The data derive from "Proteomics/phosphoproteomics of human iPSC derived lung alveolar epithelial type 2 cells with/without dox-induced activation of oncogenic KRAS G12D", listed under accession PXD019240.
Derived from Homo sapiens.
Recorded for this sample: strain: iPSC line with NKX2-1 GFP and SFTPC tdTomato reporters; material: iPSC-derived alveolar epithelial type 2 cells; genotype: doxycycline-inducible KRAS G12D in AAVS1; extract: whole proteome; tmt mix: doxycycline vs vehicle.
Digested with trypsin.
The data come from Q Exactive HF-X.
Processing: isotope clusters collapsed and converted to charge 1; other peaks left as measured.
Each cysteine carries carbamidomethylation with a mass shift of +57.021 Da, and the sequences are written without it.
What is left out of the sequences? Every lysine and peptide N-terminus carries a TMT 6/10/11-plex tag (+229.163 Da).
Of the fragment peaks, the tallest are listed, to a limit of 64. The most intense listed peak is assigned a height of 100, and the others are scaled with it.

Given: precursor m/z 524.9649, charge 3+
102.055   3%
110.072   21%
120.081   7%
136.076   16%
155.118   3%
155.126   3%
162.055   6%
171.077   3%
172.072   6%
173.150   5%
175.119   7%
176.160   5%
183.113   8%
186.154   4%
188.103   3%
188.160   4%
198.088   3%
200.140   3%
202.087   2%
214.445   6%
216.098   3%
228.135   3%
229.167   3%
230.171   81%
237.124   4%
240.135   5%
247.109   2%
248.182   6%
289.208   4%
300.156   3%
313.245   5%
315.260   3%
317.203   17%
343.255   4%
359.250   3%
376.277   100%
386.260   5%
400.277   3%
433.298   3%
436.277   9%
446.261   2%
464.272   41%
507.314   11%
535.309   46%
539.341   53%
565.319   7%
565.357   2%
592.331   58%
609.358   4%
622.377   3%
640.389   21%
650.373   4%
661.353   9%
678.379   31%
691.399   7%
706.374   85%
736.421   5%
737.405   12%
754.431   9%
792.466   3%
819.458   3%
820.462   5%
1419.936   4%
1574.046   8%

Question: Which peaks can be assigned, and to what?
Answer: 376.277 (y1); 539.341 (y2); 640.389 (y3); 754.431 (y4); 317.203 (b1); 464.272 (b2); 535.309 (b3); 592.331 (b4); 706.374 (b5); 819.458 (b6); 359.250 (y1-NH3); 622.377 (y3-H2O); 736.421 (y4-H2O); 737.405 (y4-NH3); 446.261 (b2-H2O); 289.208 (a1); 436.277 (a2); 507.314 (a3); 678.379 (a5); 172.072 (int. GN); 188.103 (int. NT-CO); 198.088 (int. NT-H2O); 200.140 (int. NL-CO); 216.098 (int. NT); 228.135 (int. NL); 120.081 (imm. F); 136.076 (imm. Y); 230.171 (whole tag)

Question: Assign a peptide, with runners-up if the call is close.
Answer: SFAGNLNTYK (confidence 99%)